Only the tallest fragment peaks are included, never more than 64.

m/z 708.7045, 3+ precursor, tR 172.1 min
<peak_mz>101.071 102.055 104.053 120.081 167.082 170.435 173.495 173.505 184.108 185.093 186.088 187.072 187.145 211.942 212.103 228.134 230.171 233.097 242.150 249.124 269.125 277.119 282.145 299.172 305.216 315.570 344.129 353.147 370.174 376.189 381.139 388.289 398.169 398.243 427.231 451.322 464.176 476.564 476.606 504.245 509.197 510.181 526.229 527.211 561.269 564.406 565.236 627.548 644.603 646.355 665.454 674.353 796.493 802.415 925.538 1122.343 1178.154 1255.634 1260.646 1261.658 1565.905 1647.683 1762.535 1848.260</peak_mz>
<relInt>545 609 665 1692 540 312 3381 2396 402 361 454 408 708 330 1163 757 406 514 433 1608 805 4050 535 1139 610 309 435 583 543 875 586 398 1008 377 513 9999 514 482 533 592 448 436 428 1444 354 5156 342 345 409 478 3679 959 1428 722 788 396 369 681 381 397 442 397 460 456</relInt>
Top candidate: FEVQGLQPNGEEMTLK(tmtpro)
Certainty: 0.99
Formula: C87[13C]7H151N21[15N]2O30S | Theoretical neutral mass: 2123.0893 Da | Error: +1.1 ppm | Matched intensity: 69% | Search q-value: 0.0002 | Protein's organism: Mus musculus | Neutral mass: 2123.092 Da | Order taken from the database: F1-E2, P8-E11
Ions assigned: 101.071 [immonium Q]; 102.055 [immonium E]; 104.053 [immonium M]; 120.081 [immonium F]; 184.108 [internal PN-CO]; 186.088 [internal QG]; 187.072 [internal GE]; 212.103 [internal PN]; 228.134 [internal VQ]; 233.097 [internal MT]; 242.150 [internal LQ]; 249.124 [a2+]; 269.125 [internal PNG]; 277.119 [b2+]; 299.172 [internal QGL]; 305.216 [tag ion]; 376.189 [b3+]; 398.169 [internal PNGE]; 398.243 [internal VQGL]; 427.231 [internal QGLQ]; 451.322 [y1+]; 504.245 [b4+]; 527.211 [internal PNGEE]; 561.269 [b5+]; 564.406 [y2+]; 646.355 [a6+]; 665.454 [y3+]; 674.353 [b6+]; 796.493 [y4+]; 802.415 [b7+]; 925.538 [y5+]

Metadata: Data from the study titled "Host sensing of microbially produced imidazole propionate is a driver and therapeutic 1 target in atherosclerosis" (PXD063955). The sample is from Mus musculus. The protease here was trypsin. These are HCD spectra acquired on Orbitrap Fusion.